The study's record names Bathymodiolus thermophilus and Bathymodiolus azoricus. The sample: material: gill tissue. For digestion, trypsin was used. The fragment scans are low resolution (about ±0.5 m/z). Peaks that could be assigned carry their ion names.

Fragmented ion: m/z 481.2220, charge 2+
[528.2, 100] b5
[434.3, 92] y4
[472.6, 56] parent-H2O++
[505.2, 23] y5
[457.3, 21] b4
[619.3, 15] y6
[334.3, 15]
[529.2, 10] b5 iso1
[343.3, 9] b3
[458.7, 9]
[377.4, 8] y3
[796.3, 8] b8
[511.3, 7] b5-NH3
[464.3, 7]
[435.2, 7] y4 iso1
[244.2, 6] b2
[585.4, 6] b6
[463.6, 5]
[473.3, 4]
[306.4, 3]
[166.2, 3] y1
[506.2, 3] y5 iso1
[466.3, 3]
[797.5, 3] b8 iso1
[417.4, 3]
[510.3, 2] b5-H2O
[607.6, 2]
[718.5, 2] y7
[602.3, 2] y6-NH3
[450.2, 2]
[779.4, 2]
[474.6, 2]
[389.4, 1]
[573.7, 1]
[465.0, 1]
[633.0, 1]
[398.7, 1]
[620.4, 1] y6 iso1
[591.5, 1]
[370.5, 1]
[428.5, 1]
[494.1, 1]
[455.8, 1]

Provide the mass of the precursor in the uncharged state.
The calculation (m/z − 1.00728) × 2 returns 960.429 Da.

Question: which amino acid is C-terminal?
Phenylalanine (F).

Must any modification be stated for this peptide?
Modifications to report: none.

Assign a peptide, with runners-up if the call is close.
DQVNAGPNF (99%)

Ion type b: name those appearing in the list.
b2, b3, b4, b5, b6 and b8.